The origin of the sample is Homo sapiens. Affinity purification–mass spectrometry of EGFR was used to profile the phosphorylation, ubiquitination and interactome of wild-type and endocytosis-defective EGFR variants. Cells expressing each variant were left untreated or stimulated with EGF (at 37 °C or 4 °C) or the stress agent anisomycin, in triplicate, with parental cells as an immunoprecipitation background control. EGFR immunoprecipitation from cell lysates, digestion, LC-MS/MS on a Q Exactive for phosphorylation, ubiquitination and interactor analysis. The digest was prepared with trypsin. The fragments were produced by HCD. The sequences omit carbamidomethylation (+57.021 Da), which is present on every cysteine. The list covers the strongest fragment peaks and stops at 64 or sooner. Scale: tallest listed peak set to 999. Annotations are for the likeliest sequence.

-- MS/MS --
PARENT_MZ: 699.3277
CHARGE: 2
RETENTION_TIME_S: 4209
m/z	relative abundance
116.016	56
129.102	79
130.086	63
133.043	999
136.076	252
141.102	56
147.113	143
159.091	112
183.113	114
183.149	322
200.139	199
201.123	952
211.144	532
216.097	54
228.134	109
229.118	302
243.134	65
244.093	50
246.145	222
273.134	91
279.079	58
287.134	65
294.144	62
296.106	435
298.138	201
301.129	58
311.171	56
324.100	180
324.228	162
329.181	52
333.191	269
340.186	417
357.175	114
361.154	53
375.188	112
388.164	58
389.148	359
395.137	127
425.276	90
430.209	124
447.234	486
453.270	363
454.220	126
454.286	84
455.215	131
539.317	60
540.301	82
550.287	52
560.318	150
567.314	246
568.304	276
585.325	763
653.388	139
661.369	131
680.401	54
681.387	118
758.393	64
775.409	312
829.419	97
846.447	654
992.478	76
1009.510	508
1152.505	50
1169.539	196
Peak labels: 147.11 [y1]; 333.19 [y2]; 447.23 [y3]; 560.32 [y4]; 661.37 [y5]; 775.41 [y6]; 846.45 [y7]; 1009.51 [y8]; 1169.54 [y9]; 229.12 [b2]; 389.15 [b3]; 129.10 [y1-H2O]; 130.09 [y1-NH3]; 430.21 [y3-NH3]; 829.42 [y7-NH3]; 992.48 [y8-NH3]; 1152.51 [y9-NH3]; 201.12 [a2]; 361.15 [a3]; 200.14 [internal IN-CO]; 216.10 [internal NT]; 228.13 [internal IN]; 273.13 [internal NW-CO]; 287.13 [internal ANT]; 296.11 [internal CY-CO]; 301.13 [internal NW]; 311.17 [internal NTI-H2O]; 324.10 [internal CY]; 329.18 [internal NTI]; 395.14 [internal CYA]; 133.04 [Imm-C(cam)]; 136.08 [Imm-Y]; 159.09 [Imm-W]
Best hit: N(deam)LCYANTINWK (confidence 0.99)
Modifications: deamidation on N1
Monoisotopic mass: 1396.6445 Da
Share of listed intensity explained: 60%
Bond coverage: 9 of 10
Protein: Epidermal growth factor receptor (EGFR, P00533)
Protein positions: 468-478
Species: Homo sapiens
Precursor neutral mass: 1396.641 Da
Order not fixed by the main ion series: N1-L2